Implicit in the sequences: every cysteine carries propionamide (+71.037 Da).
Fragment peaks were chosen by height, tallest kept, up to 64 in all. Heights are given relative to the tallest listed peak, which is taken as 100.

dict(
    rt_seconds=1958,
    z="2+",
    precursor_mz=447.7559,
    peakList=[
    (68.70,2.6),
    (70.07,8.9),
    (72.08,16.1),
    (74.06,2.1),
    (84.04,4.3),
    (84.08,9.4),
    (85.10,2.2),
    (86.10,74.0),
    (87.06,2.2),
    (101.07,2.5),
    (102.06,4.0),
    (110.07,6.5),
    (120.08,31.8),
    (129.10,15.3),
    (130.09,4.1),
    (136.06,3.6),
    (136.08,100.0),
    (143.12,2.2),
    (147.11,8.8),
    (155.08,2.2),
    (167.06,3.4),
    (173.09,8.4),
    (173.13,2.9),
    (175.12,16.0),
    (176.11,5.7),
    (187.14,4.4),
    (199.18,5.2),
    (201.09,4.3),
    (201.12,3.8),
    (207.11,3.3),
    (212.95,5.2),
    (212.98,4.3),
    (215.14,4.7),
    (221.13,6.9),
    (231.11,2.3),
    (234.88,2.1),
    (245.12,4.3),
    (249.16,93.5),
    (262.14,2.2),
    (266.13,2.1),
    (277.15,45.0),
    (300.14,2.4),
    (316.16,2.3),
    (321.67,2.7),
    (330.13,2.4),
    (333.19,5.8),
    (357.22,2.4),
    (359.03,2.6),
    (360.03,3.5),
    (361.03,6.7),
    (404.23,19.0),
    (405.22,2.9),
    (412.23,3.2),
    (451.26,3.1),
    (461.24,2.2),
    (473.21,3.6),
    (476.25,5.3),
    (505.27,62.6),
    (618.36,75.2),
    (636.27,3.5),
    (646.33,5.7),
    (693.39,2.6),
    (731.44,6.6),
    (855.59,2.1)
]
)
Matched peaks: 175.12 (y_1 +R), 333.19 (y_3 +AS), 404.23 (y_4 +A), 505.27 (y_5 +T), 618.36 (y_6 +I), 731.44 (y_7 +L), 277.15 (b_2 +YL), 245.12 (y_2-17), 316.16 (y_3-17), 357.22 (y_7-18^2+), 249.16 (a_2), 155.08 (int. TA-18), 173.09 (int. TA), 187.14 (int. IT-28), 215.14 (int. IT), 74.06 (imm T), 86.10 (imm L/I), 136.08 (imm Y)
ID: YLITAASR, firm
Modified residues: none
Calculated mass: 893.4971 Da
Mass error: +0.2 ppm
Cleavages seen: 6 of 7
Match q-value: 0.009
Protein match: Indoleamine 2,3-dioxygenase 2 (IDO2, E1BPE1)
Residues: 354-361
Order not shown by the fragments: A6-S7

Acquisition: The sample was prepared from Bos taurus. Recorded for this sample: strain: German Holstein; material: kidney cortex and medulla; medium: total mixed ration, 15% crude protein. Proteins were proteolysed with trypsin. Instrument of acquisition: Q Exactive HF.